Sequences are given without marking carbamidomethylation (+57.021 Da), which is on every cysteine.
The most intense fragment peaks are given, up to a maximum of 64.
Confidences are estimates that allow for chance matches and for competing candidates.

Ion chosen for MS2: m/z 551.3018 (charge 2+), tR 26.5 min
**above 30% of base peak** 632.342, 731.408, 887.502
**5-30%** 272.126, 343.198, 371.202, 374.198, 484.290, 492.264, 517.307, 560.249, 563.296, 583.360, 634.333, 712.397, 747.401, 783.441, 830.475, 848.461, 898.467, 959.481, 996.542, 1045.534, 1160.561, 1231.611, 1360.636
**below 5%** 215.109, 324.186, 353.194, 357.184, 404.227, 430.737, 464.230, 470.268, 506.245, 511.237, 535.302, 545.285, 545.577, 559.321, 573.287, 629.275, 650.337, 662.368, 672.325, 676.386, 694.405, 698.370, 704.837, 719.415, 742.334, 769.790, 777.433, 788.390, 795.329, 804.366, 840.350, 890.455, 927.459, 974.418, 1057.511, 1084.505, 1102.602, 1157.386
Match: DVGVVDLTGAR
How sure: near certain, 99%
Elemental formula: C46H80N14O17; Error: +5.9 ppm; Explained intensity: 47%; Backbone bonds with an ion: 6 of 10; Precursor neutral mass: 1100.589 Da; Order not shown by the fragments: D1-V2, T8-R11
Assigned peaks: {"b3": 272.126, "internal LTGA": 343.198, "y4": 404.227, "b5": 470.268, "y5": 517.307, "y6": 632.342, "b7": 698.370, "y7": 731.408, "y8": 830.475, "y9": 887.502}

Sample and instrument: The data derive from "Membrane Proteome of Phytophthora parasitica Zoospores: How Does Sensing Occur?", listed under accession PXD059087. The sample originates from Phytophthora nicotianae. enzyme=trypsin. For these measurements the instrument was timsTOF Pro.